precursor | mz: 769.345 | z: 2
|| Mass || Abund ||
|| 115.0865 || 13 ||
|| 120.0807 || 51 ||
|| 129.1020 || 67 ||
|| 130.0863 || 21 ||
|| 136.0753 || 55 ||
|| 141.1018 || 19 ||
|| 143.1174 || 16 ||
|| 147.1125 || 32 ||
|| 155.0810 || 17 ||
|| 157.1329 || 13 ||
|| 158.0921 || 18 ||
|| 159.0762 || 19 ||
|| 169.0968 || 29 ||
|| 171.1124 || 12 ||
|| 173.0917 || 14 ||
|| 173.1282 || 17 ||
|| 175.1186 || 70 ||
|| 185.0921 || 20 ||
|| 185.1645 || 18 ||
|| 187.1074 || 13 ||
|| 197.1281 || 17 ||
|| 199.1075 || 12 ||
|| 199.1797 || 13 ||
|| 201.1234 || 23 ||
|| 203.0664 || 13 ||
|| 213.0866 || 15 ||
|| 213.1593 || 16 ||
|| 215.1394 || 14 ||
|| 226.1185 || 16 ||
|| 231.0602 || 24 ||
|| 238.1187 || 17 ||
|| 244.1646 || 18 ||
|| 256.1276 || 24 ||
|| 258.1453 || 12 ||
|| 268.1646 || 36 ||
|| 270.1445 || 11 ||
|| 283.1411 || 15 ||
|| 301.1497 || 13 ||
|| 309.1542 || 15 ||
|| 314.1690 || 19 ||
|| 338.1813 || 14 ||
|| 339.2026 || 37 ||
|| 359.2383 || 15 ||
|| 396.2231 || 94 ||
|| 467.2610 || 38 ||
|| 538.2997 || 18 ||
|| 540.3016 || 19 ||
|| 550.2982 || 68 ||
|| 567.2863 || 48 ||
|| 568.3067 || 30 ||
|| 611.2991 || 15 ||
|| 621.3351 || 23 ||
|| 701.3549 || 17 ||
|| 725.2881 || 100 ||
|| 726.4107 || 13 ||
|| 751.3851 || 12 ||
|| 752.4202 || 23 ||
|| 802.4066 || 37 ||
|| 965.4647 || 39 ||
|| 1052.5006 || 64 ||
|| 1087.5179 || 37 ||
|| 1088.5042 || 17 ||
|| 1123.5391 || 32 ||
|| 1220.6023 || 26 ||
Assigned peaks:
y1 175.12
y2 338.18
y4 538.30
y5 701.35
y6 802.41
y7 965.46
y8 1052.50
y9 1123.54
b2 231.06
y1-NH3 158.09
a2 203.07
int(SPA-H2O) 238.12
int(SPA) 256.13
imm(Y) 136.08
Ranking: {"DDSPASYTYTVYR": "almost certain, 99%"}
Elemental formula: C68H96N16O25 | Monoisotopic mass: 1536.6733 Da | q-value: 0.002 | Cleavage: one end was not made by the enzyme | Order not fixed by the main ion series: S3-P4, T10-V11

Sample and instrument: Proteolysis: trypsin. MS instrument: Q Exactive Plus | fragmentation: HCD.